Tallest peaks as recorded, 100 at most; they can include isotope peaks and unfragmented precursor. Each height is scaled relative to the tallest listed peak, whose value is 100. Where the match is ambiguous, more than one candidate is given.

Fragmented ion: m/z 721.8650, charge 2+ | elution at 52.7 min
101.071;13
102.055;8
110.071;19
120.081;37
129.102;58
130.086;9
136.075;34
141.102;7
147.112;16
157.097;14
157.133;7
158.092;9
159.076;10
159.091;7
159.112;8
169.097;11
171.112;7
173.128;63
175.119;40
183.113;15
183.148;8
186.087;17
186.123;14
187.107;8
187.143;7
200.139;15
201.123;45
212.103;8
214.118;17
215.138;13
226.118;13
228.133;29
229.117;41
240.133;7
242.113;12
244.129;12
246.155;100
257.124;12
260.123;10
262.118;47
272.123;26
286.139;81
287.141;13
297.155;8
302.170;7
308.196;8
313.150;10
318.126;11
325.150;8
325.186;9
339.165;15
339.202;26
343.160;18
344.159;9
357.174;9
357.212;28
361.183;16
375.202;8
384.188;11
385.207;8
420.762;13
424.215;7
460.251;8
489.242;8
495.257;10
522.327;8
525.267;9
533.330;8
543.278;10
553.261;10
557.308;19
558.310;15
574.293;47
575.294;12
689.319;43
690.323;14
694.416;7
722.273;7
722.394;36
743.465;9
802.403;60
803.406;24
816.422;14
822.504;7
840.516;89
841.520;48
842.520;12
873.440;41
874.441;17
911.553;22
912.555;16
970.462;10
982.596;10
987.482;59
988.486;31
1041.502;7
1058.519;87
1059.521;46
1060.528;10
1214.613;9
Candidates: {"LDGVANALDNVDAR": "almost certain, 99%"}
Calculated mass: 1441.7161 Da
Cleavages seen: 12 of 13
Marked peaks: 158.092 y1-NH3, 175.119 y1, 201.123 a2, 228.133 GVA internal, 229.117 b2, 246.155 y2, 257.124 ANA internal, 272.123 DGV internal, 286.139 b3, 287.141 b3 13C, 343.160 LDN internal, 357.212 a4, 361.183 y3, 385.207 b4, 460.251 y4, 553.261 b6-NH3, 574.293 y5, 575.294 y5 13C, 689.319 y6, 690.323 y6 13C, 802.403 y7, 803.406 y7 13C, 873.440 y8, 874.441 y8 13C, 970.462 y9-NH3, 987.482 y9, 988.486 y9 13C, 1041.502 y10-NH3, 1058.519 y10, 1059.521 y10 13C, 1060.528 y10 13C2, 1214.613 y12

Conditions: The sample originates from Drosophila melanogaster. The protease here was trypsin. The spectra come from Q Exactive, and fragmentation was by HCD.